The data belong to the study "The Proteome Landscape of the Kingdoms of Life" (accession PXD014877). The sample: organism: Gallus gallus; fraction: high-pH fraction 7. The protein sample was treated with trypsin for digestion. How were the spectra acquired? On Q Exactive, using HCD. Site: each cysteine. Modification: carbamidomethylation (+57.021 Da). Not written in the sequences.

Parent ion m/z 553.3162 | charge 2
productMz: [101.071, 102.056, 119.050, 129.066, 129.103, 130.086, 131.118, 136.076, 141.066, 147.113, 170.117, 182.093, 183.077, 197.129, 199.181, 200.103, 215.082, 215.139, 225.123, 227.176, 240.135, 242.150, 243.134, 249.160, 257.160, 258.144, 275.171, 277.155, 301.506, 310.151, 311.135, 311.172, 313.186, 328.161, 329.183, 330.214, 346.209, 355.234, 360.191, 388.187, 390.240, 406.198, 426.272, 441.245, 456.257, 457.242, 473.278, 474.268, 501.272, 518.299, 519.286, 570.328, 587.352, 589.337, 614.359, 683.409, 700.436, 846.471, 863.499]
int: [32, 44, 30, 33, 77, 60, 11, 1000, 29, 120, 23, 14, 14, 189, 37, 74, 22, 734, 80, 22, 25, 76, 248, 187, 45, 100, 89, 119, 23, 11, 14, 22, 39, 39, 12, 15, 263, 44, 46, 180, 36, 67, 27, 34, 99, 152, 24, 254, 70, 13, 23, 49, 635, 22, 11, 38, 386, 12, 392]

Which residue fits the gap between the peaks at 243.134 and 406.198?
They sit 163.064 apart, and that matches tyrosine (Y) (residue mass 163.063).

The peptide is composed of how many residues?
9 residues in total.

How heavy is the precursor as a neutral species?
1104.618 Da. Working: subtract the proton mass 1.00728 from the m/z, then multiply by 2.

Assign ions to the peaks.
y1 = 147.113, y2 = 275.171, y3 = 346.209, y4 = 474.268, y5 = 587.352, y6 = 700.436, y7 = 863.499, b2 = 243.134, b3 = 406.198, b4 = 519.286, y1-H2O = 129.103, y1-NH3 = 130.086, y2-H2O = 257.160, y2-NH3 = 258.144, y3-NH3 = 329.183, y4-H2O = 456.257, y4-NH3 = 457.242, y5-NH3 = 570.328, y6-NH3 = 683.409, y7-NH3 = 846.471, b2-H2O = 225.123, b3-H2O = 388.187, b4-H2O = 501.272, b5-H2O = 614.359, a1 = 102.056, a2 = 215.139, int LL-CO = 199.181, int QA = 200.103, int LL = 227.176, int LQ = 242.150, int LY-CO = 249.160, int LY = 277.155, int LQA = 313.186, int QAQ = 328.161, int LLQ = 355.234, int LYL = 390.240, int LLQA = 426.272, int LQAQ = 441.245, int YLLQ = 518.299, Imm-Q = 101.071, Imm-Y = 136.076

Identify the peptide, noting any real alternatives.
ELYLLQAQK - 0.99